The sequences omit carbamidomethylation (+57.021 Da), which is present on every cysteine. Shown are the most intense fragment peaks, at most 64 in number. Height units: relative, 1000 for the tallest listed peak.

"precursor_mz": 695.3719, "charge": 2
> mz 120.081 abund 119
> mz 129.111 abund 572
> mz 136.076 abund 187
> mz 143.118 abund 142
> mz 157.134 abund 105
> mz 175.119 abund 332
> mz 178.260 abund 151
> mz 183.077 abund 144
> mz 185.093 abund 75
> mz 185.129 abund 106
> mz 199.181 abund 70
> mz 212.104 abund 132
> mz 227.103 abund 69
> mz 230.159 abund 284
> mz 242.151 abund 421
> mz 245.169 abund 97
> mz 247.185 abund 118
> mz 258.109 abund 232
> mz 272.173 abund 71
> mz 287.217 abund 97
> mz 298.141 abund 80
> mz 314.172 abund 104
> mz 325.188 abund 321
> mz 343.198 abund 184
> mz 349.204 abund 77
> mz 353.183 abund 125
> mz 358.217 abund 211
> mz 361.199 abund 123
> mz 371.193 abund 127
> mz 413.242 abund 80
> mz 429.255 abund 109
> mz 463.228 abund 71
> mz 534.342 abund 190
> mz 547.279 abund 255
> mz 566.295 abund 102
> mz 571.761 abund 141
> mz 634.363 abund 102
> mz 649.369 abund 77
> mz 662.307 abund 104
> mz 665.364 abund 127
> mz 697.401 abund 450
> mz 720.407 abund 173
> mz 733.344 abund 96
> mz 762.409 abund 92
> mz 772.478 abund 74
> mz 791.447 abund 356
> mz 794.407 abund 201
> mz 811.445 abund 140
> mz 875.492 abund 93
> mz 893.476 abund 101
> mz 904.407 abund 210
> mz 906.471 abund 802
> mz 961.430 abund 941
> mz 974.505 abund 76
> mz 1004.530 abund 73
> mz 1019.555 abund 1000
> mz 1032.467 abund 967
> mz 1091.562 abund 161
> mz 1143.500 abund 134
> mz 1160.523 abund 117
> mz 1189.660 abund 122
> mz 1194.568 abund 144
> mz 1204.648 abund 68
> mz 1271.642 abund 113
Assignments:
- y1 +R, 175.12
- y4 +FVI, 534.34
- y5 +D, 649.37
- y6 +A, 720.41
- y7 +A, 791.45
- y8 +D, 906.47
- y9 +I, 1019.56
- y11 +GI, 1189.66
- b3 +EAG, 258.11
- b4 +I, 371.19
- b2-H2O, 183.08
- b4-H2O, 353.18
- a4, 343.20
- int AGI, 242.15
- int IIDA, 413.24
- imm F, 120.08
Potential peptides:
  EAGIIDAADFVIR (0.99)
Chemical formula: C62H100N16O20; Error: -0.5 ppm; Share of listed intensity explained: 35%; Bond coverage: 9 of 12; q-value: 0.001; Observed mass: 1388.729 Da; Residues whose order the peaks leave open: E1-A2, F10-I12

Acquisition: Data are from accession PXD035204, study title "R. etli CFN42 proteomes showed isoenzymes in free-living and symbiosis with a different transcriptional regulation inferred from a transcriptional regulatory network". Sample origin: Rhizobium etli CFN 42. Sample details: strain: CFN42; material: free-living cells; setting: free-living culture; time: 6 h growth; medium: minimal medium with ammonium chloride and succinate. Enzyme used for proteolysis: trypsin. Fragmentation by HCD; spectra measured on LTQ.